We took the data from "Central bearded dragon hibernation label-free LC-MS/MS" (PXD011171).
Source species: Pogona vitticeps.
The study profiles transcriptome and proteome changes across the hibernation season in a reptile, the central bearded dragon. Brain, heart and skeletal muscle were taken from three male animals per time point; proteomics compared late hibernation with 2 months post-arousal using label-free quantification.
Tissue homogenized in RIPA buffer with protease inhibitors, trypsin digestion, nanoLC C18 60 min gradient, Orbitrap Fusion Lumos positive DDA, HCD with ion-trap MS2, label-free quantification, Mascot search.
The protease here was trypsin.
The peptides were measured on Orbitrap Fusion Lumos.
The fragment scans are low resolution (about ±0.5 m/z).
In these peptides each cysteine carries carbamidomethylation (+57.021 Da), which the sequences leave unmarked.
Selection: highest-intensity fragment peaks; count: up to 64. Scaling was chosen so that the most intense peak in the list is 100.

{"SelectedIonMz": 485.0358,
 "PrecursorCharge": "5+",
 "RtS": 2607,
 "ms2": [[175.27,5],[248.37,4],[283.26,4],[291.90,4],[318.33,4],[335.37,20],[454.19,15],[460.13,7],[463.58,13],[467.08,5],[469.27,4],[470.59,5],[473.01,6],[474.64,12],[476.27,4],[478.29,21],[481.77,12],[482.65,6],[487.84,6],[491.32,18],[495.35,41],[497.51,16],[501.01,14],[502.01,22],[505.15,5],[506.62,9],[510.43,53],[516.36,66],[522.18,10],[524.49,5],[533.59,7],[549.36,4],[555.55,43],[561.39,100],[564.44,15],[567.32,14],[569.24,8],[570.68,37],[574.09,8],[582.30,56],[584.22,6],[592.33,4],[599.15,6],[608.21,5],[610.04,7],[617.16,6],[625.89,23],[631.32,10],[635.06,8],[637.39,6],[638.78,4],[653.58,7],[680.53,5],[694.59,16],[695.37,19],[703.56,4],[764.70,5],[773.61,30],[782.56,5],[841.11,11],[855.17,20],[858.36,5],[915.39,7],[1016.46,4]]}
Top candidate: EGNVRVSRELAGHTGYLSCCR
Confidence: 0.99
Modifications: only the fixed ones
Calculated mass: 2420.1437 Da
Cleavages seen: 9 of 20
Organism: Pogona vitticeps
Observed mass: 2420.143 Da
Order not shown by the fragments: E1-G12
Interpreted peaks: 175.27: y(1), 248.37: y(3) 2+, 283.26: b(3)-H2O, 291.90: y(4) 2+, 335.37: y(2), 478.29: y(3)-NH3, 481.77: parent-H2O 5+, 495.35: y(3), 522.18: b(15) 3+, 564.44: y(4)-H2O, 570.68: b(10) 2+ or b(16)-H2O 3+, 582.30: y(4), 625.89: b(12)-H2O 2+, 635.06: b(12) 2+, 694.59: b(13)-H2O 2+, 695.37: y(5), 703.56: b(13) 2+, 773.61: b(15)-H2O 2+, 782.56: b(15) 2+, 855.17: b(16)-H2O 2+, 858.36: y(6), 915.39: y(7), 1016.46: y(8)